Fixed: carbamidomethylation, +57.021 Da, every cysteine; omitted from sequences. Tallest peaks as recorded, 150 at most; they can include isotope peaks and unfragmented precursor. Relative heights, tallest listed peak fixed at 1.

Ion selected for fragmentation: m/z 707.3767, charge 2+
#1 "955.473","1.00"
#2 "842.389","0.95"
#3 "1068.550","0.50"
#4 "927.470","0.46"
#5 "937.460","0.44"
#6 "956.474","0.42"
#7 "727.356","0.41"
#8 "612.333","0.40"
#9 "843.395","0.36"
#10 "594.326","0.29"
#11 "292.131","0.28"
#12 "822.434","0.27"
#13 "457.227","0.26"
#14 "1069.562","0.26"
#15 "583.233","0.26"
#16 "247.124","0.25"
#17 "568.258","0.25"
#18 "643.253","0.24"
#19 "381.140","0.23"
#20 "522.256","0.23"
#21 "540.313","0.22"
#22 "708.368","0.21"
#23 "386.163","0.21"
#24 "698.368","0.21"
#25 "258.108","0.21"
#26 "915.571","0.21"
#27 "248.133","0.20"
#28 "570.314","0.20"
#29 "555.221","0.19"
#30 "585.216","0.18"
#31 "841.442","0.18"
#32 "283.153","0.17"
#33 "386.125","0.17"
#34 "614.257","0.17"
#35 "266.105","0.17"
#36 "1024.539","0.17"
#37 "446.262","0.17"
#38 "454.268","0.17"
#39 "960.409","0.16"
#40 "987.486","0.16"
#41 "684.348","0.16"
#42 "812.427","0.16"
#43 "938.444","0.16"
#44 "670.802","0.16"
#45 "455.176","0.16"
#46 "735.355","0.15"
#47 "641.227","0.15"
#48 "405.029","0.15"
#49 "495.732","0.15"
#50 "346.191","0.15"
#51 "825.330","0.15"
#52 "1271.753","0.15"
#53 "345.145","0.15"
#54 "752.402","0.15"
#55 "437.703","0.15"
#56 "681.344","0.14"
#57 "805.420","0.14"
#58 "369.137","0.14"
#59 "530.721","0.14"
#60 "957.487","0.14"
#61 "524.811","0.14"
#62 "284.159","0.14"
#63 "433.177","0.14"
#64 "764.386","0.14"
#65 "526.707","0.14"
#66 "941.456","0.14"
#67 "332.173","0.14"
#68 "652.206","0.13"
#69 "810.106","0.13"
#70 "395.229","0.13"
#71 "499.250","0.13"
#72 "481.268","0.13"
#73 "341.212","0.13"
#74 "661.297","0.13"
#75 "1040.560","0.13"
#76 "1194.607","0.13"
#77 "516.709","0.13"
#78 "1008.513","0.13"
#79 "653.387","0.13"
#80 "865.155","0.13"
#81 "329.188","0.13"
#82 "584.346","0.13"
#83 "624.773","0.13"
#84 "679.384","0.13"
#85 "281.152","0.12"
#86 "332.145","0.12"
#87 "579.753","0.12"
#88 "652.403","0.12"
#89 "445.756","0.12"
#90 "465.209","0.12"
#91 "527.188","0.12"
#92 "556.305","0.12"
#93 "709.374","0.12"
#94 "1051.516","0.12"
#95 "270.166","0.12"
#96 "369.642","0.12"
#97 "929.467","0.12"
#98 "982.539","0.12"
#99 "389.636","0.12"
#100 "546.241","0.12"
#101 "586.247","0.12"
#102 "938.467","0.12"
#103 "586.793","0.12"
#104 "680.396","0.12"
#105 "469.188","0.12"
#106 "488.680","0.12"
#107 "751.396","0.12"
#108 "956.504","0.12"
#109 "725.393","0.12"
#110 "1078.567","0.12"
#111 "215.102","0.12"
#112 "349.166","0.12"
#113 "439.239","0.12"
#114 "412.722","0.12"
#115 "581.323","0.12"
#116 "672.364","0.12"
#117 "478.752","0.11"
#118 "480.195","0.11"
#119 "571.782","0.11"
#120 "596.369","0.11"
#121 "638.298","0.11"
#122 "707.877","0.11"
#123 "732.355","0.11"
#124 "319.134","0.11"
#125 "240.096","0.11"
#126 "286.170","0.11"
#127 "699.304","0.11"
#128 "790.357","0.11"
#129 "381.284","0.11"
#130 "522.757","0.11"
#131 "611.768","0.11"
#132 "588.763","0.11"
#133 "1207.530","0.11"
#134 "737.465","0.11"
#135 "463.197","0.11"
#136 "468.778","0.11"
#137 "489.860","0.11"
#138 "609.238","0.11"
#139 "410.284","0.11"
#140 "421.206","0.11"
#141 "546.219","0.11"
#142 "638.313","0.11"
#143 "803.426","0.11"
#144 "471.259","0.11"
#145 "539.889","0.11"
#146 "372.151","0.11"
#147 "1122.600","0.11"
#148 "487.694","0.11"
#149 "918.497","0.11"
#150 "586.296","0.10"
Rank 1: LQQELDDLLVDL (prob. 0.99)
Calculated mass: 1412.7399 Da
Bond coverage: 7 of 11
Protein: Myosin-9 (MYH9, P35579)
Protein's organism: Homo sapiens
Neutral mass: 1412.739 Da
Peptide ends: one end was not made by the enzyme
Order not shown by the fragments: L1-E4, D11-L12
Labelled peaks:
  247.12 y2+
  346.19 y3+
  499.25 b4+
  612.33 b5+
  727.36 b6+
  842.39 b7+
  955.47 b8+
  1068.55 b9+
  594.33 b5-H2O+
  937.46 b8-H2O+
  938.44 b8-NH3+
  1051.52 b9-NH3+
  927.47 a8+
  1040.56 a9+
  698.37 parent-H2O++
  386.16 int QQE
  457.23 int LDDL
  843.40 b7+ isotope
  938.47 b8-H2O+ isotope
  956.47 b8+ isotope
  1069.56 b9+ isotope

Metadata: This one is from Homo sapiens. Experimental condition: strain: FreeStyle 293-F; material: cells; treatment: vehicle (DMSO); time: 10 min. Cleavage enzyme: trypsin.